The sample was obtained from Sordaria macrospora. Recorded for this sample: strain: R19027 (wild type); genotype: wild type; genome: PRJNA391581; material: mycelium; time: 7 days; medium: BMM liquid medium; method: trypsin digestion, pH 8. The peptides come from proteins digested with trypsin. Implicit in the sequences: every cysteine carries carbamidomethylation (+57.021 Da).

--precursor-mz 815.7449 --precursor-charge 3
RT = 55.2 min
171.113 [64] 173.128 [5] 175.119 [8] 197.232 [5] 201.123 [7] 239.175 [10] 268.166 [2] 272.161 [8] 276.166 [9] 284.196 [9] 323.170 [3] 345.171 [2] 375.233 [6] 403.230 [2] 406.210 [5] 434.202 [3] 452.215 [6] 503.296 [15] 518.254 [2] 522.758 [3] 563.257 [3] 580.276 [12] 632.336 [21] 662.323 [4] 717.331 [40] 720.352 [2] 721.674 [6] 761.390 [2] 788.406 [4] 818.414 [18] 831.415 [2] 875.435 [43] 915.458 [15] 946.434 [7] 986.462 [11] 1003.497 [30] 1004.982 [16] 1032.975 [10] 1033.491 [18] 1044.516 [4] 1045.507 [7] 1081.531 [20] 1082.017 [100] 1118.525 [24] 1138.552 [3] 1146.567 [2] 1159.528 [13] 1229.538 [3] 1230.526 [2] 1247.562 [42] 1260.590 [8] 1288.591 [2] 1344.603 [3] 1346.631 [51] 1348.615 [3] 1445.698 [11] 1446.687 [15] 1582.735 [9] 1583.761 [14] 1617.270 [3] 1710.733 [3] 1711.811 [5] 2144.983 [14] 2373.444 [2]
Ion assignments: 175.119: y1 +R; 276.166: y2 +T; 375.233: y3 +V; 503.296: y4 +Q; 632.336: y5 +E; 818.414: y6 +W; 875.435: y7 +G; 1003.497: y8 +Q; 1118.525: y9 +D; 1247.562: y10 +E; 1346.631: y11 +V; 1445.698: y12 +V; 171.113: b2 +VA; 284.196: b3 +L; 986.462: y8-NH3; 1230.526: y10-NH3; 2144.983: y19-NH3; 268.166: int(LPG); 323.170: int(PGPA); 452.215: int(PGPAE); 563.257: int(PAEQH); 662.323: int(PAEQHV)
Hits:
1. VALPGPAEQHVVEDQGWEQVTR, 99%
Calculated monoisotopic mass: 2444.2084 Da
Mass error: +1.8 ppm
Intensity explained: 49%
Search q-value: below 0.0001
From protein: Nudix hydrolase domain-containing protein (SMACR_07728, A0A8S8ZH48)
Protein positions: 537-558
Another precursor seems to contribute: SIAVNTVDEALDAANK, charge 2, m/z 815.92; its peaks: 201.123: b2; 272.161: b3; 403.230: y4; 518.254: y5; 831.415: y8; 1045.507: y10; 1146.567: y11